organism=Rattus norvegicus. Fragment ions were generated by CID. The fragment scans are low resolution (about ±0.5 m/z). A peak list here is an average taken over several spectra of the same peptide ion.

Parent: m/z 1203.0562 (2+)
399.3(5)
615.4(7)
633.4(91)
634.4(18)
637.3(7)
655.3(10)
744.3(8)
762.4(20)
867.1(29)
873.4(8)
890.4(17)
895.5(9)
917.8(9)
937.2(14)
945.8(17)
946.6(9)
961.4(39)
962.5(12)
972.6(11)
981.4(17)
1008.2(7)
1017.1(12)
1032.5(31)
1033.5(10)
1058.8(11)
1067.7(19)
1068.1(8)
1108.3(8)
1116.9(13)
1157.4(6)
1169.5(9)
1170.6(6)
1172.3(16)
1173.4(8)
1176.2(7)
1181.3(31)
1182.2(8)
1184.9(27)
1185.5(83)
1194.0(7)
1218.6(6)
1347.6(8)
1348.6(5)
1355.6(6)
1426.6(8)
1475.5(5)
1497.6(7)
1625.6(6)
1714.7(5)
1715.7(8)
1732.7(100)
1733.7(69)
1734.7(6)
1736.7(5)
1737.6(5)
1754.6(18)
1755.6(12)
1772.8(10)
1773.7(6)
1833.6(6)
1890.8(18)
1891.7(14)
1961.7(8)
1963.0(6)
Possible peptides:
  TAVTAAGTPC(cam)QEWAAQEPHSHR (0.99)
Modified residues: carbamidomethylation on C10 | Calculated monoisotopic mass: 2404.0978 Da | Intensity explained: 68% | Source protein: Plasminogen (Plg, Q01177) | Residues: 493-514 | Taxon: Rattus norvegicus
Interpreted peaks:
  1732.7 y14+
  633.4 y5+
  1733.7 y14+ 13C
  961.4 y8+
  1032.5 y9+
  867.1 y14++
  762.4 y6+
  1067.7 y19++
  634.4 y5+ 13C
  1890.8 y16+
  890.4 y7+
  945.8 y16++
  981.4 y17++
  1891.7 y16+ 13C
  1116.9 y20++
  1017.1 y18++
  962.5 y8+ 13C
  972.6 y17-H2O++
  1772.8 b17+
  1033.5 y9+ 13C
  655.3 b8-H2O+
  917.8 y15++
  1169.5 b12-H2O+
  1347.6 y11+
  1426.6 b14-H2O+
  1715.7 y14-NH3+
  744.3 y6-H2O+
  873.4 y7-NH3+
  1961.7 y17+
  615.4 y5-H2O+
  1497.6 b15-H2O+
  1194.0 precursor-H2O++
  1773.7 b17+ 13C
  1355.6 b13-H2O+
  1218.6 y10+
  1625.6 b16-H2O+
  399.3 y3+
  1348.6 y11+ 13C
  1714.7 y14-H2O+